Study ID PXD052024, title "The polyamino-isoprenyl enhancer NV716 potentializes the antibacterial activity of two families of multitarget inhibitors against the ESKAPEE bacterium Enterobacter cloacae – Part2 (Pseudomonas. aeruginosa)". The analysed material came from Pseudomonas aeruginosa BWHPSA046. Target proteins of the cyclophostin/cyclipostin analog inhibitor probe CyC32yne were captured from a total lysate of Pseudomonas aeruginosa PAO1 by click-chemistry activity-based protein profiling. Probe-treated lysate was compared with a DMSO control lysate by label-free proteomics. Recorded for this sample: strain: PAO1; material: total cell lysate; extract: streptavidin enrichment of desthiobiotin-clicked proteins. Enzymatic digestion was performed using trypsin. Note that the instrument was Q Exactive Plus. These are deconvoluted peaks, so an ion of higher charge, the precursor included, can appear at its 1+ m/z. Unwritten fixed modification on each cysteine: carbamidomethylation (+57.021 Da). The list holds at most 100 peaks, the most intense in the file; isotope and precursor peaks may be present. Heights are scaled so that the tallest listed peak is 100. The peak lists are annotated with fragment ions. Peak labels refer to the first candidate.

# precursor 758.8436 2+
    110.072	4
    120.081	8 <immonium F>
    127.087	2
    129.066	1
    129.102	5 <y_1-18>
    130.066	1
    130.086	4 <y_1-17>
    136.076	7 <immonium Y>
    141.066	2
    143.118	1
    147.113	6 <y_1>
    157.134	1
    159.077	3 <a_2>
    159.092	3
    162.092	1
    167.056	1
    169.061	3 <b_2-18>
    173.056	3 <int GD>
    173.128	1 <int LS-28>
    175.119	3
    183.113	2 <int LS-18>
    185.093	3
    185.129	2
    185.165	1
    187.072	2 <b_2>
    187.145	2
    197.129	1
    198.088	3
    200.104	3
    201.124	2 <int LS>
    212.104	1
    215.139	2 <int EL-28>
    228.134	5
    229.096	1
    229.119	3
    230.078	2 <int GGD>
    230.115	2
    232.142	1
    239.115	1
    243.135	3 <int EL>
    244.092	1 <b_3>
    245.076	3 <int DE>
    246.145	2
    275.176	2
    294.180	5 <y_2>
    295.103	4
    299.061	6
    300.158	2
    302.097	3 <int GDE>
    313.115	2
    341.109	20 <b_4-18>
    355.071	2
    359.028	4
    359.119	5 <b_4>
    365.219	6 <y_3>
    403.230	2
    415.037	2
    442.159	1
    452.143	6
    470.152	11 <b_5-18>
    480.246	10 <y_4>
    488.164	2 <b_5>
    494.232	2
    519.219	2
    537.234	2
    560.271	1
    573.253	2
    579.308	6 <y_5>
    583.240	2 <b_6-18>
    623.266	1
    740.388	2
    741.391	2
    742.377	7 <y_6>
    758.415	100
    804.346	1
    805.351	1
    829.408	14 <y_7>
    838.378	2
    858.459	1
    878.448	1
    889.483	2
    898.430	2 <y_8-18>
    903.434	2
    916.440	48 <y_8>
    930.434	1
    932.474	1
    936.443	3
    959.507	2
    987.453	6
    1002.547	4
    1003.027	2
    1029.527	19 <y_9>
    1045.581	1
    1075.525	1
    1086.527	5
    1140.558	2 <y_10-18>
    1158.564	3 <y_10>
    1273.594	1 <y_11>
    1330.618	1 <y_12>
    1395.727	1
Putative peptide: EGGDELSSYVDAFK - 0.99
Elemental formula: C66H97N15O26; Precursor error: -0.2 ppm; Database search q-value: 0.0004; Protein: Electron transfer flavoprotein-ubiquinone oxidoreductase (PA2953, Q9HZP5); Residues: 363-376; Order not shown by the fragments: E1-G2